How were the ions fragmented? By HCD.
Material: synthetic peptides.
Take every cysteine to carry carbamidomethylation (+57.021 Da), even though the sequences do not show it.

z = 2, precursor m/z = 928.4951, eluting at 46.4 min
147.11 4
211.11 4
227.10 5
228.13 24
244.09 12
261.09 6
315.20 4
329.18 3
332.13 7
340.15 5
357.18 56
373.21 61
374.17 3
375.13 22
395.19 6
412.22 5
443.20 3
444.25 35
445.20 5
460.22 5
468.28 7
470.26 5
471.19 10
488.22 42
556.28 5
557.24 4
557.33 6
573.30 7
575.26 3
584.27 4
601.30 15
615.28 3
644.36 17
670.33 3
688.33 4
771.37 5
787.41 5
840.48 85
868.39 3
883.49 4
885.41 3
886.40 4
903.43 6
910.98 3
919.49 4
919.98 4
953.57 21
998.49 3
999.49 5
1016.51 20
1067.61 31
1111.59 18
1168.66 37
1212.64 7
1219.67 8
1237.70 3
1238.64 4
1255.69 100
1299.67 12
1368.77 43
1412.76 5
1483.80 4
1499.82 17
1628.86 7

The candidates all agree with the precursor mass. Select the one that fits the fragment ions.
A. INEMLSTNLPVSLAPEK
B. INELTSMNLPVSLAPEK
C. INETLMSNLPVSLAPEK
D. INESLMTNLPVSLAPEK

A (INEMLSTNLPVSLAPEK). Matching the b and y ions to the spectrum gives 23 for A, 19 for B, 18 for C and 20 for D.

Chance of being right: 0.99
Matched peaks: 147.11 [y1], 373.21 [y3], 444.25 [y4], 557.33 [y5], 644.36 [y6], 840.48 [y8], 953.57 [y9], 1067.61 [y10], 1168.66 [y11], 1255.69 [y12], 1368.77 [y13], 1499.82 [y14], 1628.86 [y15], 228.13 [b2], 357.18 [b3], 488.22 [b4], 601.30 [b5], 688.33 [b6], 903.43 [b8], 1016.51 [b9], 1212.64 [b11], 1299.67 [b12], 1483.80 [b14], 468.28 [y9-18^2], 211.11 [b2-17], 340.15 [b3-17], 471.19 [b4-17], 584.27 [b5-17], 670.33 [b6-18], 771.37 [b7-18], 885.41 [b8-18], 886.40 [b8-17], 998.49 [b9-18], 999.49 [b9-17], 329.18 [a3], 460.22 [a4], 573.30 [a5], 919.49 [precursor-18^2], 919.98 [precursor-17^2], 227.10 [int. PE], 244.09 [int. NE], 375.13 [int. NEM]
Likely interfering peptide: MEALLSTPINPNNFPAK (2+, m/z 928.98): 261.09 [b2], 315.20 [y3], 332.13 [b3], 787.41 [y7], 1111.59 [y10]